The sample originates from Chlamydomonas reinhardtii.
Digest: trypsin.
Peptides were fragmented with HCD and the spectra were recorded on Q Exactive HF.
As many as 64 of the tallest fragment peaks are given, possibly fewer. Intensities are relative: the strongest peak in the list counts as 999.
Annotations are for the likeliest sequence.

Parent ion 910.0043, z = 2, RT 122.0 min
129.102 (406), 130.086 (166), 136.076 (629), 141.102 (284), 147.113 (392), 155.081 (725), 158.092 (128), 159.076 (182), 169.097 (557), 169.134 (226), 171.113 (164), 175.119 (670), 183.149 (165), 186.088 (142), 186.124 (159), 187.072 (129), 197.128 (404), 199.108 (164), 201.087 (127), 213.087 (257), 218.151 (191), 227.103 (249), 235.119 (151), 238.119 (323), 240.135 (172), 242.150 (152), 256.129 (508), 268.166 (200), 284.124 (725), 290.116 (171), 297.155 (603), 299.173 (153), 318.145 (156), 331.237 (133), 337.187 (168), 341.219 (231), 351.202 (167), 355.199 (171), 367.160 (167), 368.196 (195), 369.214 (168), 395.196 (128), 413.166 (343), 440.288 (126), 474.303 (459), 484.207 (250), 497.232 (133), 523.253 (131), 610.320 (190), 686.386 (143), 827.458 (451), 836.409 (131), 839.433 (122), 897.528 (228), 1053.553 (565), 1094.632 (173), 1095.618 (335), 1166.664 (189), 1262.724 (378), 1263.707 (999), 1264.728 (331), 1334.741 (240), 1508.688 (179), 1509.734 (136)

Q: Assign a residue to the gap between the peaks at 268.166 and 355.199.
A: A difference of 87.033 is observed; it matches serine (S), residue mass 87.032.

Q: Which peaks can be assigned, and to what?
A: y1 +K at 147.113, y2 +A at 218.151, y3 +L at 331.237, y8 at 827.458, y10 +PE at 1053.553, y11 +L at 1166.664, b2 +VP at 197.128, b3 +A at 268.166, b4 +S at 355.199, y1-18 at 129.102, y1-17 at 130.086, b4-18 at 337.187, a2 at 169.134

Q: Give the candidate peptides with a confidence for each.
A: VPASLQGLPEPAQAELAK
Estimated probability: 99%
Next best: nothing close

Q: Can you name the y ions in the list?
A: y1, y2, y3, y8, y10 and y11.